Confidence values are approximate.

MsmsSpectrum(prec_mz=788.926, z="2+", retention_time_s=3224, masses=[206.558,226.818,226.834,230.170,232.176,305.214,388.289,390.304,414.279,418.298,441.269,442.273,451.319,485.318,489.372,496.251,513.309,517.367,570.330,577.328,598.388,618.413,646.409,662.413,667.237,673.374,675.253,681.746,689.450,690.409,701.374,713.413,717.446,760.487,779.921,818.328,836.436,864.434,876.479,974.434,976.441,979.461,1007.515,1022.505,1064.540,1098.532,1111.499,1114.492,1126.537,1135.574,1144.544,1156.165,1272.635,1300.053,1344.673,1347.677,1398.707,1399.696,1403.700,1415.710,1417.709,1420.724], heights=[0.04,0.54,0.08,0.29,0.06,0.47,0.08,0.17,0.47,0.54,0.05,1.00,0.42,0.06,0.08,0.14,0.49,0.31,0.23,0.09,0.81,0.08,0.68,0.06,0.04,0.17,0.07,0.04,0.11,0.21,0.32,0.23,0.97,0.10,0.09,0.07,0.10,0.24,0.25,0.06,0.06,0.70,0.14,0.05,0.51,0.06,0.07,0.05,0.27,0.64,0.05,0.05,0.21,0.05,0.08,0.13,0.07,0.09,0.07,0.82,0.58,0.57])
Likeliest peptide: [TMTpro]-HAGMYDFK[TMTpro]
Assignment confidence: 0.99
Could also be: none
Chemical formula: C60[13C]14H111N13[15N]4O18S; Calculated mass: 1575.8365 Da; Bonds covered: 7 of 7; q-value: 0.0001; From protein: oxoglutarate dehydrogenase (succinyl-transferring) (sucA, Q6MJP2); Location: 596-603; Species: Bdellovibrio bacteriovorus; Measured neutral mass: 1575.837 Da; Order taken from the database: none
Marked peaks:
442.273  b1
598.388  y2
979.461  b6
1135.574  y7
1064.540  y6
513.309  b2
305.214  cleaved tag
414.279  a1
451.319  y1
701.374  b4
1126.537  b7
876.479  y4
864.434  b5
570.330  b3
713.413  y3
673.374  a4
1007.515  y5
836.436  a5
779.921  prec-H2O++
1098.532  a7
485.318  a2

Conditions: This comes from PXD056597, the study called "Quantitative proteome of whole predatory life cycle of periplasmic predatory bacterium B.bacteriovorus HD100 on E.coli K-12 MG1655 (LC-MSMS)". Organism(s): Bdellovibrio bacteriovorus HD100. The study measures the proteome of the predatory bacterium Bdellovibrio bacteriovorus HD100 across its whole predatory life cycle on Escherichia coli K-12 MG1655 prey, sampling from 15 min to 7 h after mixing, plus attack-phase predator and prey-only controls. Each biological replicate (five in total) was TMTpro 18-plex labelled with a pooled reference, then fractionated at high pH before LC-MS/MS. The sample: strain: HD100 and K-12 MG1655; material: cell pellet; genotype: wild type; medium: Ca/HEPES buffer. Protease: trypsin. The mass spectrometer was Orbitrap Fusion Lumos.